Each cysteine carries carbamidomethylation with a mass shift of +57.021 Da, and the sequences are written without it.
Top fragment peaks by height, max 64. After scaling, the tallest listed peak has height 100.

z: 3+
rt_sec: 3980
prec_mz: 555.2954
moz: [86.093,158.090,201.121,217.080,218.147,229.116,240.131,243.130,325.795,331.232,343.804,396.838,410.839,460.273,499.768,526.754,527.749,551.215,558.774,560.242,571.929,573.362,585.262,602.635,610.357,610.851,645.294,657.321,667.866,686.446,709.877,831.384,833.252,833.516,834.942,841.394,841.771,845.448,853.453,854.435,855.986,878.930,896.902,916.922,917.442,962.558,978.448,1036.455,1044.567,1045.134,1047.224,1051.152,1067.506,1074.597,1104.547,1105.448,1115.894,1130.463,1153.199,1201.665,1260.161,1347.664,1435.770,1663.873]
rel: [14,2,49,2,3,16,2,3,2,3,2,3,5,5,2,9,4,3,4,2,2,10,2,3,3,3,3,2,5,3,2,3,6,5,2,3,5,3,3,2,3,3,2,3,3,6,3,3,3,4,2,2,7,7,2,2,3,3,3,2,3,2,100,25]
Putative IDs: {"DITDEKEFIIELAK": "99%"}
Modifications: none; Chemical formula: C75H122N16O26; Intensity explained: 60%; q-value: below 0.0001; Source protein: Succinyl-diaminopimelate desuccinylase (CPM_0812, A0A1N5U5H6); Position in protein: 5-18; Measured neutral mass: 1662.864 Da; Order taken from the database: D1-I2, E5-K6, A13-K14
Peak assignments:
- a2, 201.121
- y2, 218.147
- b2, 229.116
- y3, 331.232
- y4, 460.273
- y5, 573.362
- y10^2, 610.357
- y11^2, 667.866
- y6, 686.446
- y12-NH3^2, 709.877
- b7, 831.384
- y7, 833.516
- y8, 962.558
- b8, 978.448
- y10-H2O, 1201.665
- y12, 1435.770
- prec, 1663.873

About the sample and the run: Sample origin: Cuniculiplasma divulgatum. The study asks how the acidophilic archaeon Cuniculiplasma divulgatum responds to a short cold shock. Triplicate exponential cultures grown at 37 °C were split; one half was placed at 0 °C for 3 h while the other half stayed at 37 °C, and intracellular proteomes were compared by label-free quantification. Protein digestion was performed with trypsin.